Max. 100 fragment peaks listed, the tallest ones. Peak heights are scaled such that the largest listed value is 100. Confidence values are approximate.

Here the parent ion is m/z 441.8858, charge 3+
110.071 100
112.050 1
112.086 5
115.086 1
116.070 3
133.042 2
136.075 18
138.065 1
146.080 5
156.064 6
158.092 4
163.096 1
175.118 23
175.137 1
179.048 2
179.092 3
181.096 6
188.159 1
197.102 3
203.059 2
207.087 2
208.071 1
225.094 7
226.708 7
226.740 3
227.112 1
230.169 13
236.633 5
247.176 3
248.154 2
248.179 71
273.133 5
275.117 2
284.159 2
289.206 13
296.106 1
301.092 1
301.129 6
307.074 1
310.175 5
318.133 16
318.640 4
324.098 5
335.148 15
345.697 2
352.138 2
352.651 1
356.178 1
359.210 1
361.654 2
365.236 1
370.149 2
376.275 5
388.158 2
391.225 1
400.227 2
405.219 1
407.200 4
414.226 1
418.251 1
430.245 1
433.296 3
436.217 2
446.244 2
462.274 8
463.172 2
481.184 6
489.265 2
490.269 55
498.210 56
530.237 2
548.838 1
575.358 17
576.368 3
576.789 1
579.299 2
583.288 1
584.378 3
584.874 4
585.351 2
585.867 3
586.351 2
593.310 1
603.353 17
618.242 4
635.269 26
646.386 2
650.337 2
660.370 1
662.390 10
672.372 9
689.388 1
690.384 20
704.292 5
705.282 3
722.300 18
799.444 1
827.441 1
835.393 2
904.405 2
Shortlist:
1. [+42.0106]-M[+15.9949]NPFSSGTRLR [highly likely, 90%]
Modified residues: acetylation on the N-terminus and oxidation on M1
Molecular formula: C55H90N18O18S
Calculated monoisotopic mass: 1322.6401 Da
Intensity explained: 15%
Order not shown by the fragments: M1-P3, F4-S5, G7-L10
Ion assignments: [(635.269, "b_5"), (175.118, "y_1"), (722.300, "b_6"), (672.372, "y_6-NH3"), (462.274, "y_8^2"), (704.292, "b_6-H2O"), (158.092, "y_1-NH3"), (618.242, "b_5-NH3"), (705.282, "b_6-NH3"), (584.378, "y_5-H2O"), (436.217, "prec-NH3^3"), (585.351, "y_5-NH3"), (530.237, "b_4-H2O"), (689.388, "y_6")]

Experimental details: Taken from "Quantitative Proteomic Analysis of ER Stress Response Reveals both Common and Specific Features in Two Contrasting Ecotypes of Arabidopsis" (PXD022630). Species: Arabidopsis thaliana. Peptides were generated by digestion with trypsin. MS2 spectra: HCD, acquired on Q Exactive.